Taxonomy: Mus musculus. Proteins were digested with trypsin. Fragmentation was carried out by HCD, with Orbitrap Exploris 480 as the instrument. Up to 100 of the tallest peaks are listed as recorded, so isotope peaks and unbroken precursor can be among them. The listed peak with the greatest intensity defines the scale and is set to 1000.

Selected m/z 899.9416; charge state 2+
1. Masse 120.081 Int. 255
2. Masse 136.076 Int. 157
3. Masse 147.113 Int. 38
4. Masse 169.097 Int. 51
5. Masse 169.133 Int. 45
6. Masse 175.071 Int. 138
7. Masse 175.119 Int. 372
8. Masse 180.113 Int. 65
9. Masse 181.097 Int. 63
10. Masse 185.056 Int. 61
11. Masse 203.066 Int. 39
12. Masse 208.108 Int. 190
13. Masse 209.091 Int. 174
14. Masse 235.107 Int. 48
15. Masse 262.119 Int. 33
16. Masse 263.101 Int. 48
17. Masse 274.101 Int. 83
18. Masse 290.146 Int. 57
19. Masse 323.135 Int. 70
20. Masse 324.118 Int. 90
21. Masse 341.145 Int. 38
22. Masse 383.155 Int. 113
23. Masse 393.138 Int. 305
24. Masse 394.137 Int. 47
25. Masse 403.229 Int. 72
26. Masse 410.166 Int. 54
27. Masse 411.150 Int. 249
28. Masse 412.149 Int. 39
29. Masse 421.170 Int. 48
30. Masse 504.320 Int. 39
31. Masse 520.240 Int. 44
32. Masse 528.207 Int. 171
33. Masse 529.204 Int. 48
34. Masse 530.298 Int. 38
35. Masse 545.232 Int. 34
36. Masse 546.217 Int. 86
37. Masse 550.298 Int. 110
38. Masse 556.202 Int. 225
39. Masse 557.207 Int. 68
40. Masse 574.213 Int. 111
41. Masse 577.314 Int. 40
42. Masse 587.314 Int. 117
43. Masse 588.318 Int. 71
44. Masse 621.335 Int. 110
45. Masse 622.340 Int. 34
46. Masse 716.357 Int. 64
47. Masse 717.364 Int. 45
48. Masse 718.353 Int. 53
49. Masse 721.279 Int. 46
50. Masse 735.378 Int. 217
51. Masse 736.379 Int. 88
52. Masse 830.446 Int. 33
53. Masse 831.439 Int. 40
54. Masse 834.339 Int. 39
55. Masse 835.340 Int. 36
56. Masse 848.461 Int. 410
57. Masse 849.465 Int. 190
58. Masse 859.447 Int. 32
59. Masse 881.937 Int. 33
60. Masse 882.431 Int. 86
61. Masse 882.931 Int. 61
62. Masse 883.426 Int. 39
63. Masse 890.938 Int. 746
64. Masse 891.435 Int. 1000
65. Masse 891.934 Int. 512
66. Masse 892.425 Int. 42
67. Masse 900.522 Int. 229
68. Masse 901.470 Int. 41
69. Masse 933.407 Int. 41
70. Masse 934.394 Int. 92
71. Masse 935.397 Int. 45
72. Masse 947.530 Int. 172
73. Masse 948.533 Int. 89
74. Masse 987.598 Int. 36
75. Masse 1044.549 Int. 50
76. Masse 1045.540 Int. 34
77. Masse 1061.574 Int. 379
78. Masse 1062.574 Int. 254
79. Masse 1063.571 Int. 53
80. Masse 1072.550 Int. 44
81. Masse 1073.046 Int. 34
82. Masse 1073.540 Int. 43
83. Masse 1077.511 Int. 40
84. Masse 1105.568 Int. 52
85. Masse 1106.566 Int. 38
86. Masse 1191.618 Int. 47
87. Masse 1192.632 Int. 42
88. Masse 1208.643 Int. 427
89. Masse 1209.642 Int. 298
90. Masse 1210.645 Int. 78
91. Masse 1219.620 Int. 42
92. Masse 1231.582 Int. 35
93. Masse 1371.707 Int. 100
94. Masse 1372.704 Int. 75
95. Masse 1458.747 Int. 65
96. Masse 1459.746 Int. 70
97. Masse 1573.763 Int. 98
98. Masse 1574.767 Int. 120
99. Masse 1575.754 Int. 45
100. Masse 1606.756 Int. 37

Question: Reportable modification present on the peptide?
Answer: No modifications to list.

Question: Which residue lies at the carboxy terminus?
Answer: R, arginine.

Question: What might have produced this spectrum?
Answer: QPDSYFNVLNAFLDR, 99%

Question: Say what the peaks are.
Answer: {"175.119": "y1", "290.146": "y2", "403.229": "y3", "550.298": "y4", "621.335": "y5", "735.378": "y6", "848.461": "y7", "947.530": "y8", "1061.574": "y9", "1208.643": "y10", "1371.707": "y11", "1458.747": "y12", "1573.763": "y13", "341.145": "b3", "718.353": "y6-NH3", "830.446": "y7-H2O", "831.439": "y7-NH3", "1044.549": "y9-NH3", "1191.618": "y10-NH3", "208.108": "b2-H2O", "209.091": "b2-NH3", "323.135": "b3-H2O", "324.118": "b3-NH3", "410.166": "b4-H2O", "411.150": "b4-NH3", "574.213": "b5-NH3", "721.279": "b6-NH3", "834.339": "b7-H2O", "933.407": "b8-H2O", "934.394": "b8-NH3", "1231.582": "b11-H2O", "1606.756": "b14-H2O", "890.938": "prec-H2O 2+", "891.435": "prec-NH3 2+", "175.071": "internal DS-CO", "185.056": "internal DS-H2O", "203.066": "internal DS", "262.119": "internal FN", "120.081": "imm. F", "136.076": "imm. Y", "622.340": "y5 isotope", "736.379": "y6 isotope", "835.340": "b7-H2O isotope", "849.465": "y7 isotope", "891.934": "prec-NH3 2+ isotope", "935.397": "b8-NH3 isotope", "948.533": "y8 isotope", "1062.574": "y9 isotope", "1063.571": "y9 2nd isotope", "1209.642": "y10 isotope", "1210.645": "y10 2nd isotope", "1372.704": "y11 isotope", "1459.746": "y12 isotope", "1574.767": "y13 isotope"}
Likely co-fragmented peptide: SADFVVEAIGDDVGTLGFSVEGPSQAK (3+, m/z 899.11): y1 147.113, b3 274.101, b4 421.170, b5 520.240, y6 587.314, y7 716.357